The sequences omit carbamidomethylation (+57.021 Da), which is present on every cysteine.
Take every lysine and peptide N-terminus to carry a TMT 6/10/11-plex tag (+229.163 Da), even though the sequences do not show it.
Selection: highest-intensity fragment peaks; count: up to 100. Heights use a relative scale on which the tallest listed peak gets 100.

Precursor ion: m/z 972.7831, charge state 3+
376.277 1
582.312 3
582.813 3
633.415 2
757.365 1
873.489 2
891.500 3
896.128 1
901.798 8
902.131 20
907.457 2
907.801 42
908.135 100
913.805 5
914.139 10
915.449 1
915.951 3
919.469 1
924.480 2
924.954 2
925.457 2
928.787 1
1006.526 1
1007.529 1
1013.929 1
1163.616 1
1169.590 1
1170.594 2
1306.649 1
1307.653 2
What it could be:
1. SMNEKDS[Phospho]S[Phospho]IHYDEEGTVK - 0.85
2. other - 0.15
Theoretical neutral mass: 2915.3270 Da | Bonds covered: 7 of 17 | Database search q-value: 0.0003 | Source protein: Uncharacterized protein (PF3D7_1237900, Q8I544) | Position in protein: 796-813 | Precursor neutral mass: 2915.327 Da | Residues the ladder does not order: S1-D6, S7-I9, G15-V17
Labelled peaks:
  582.813 b6^2 13C
  582.312 b6^2
  891.500 y6
  1307.653 y9 13C
  633.415 y4
  1170.594 y8 13C
  873.489 y6-18
  1169.590 y8
  1007.529 y7 13C
  1006.526 y7
  1306.649 y9
  376.277 y1
  1163.616 b6

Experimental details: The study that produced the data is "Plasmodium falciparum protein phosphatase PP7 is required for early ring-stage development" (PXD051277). Sample origin: Plasmodium falciparum 3D7. Proteolytic enzyme: trypsin. Fragment spectra were generated by CID and measured on Orbitrap Eclipse.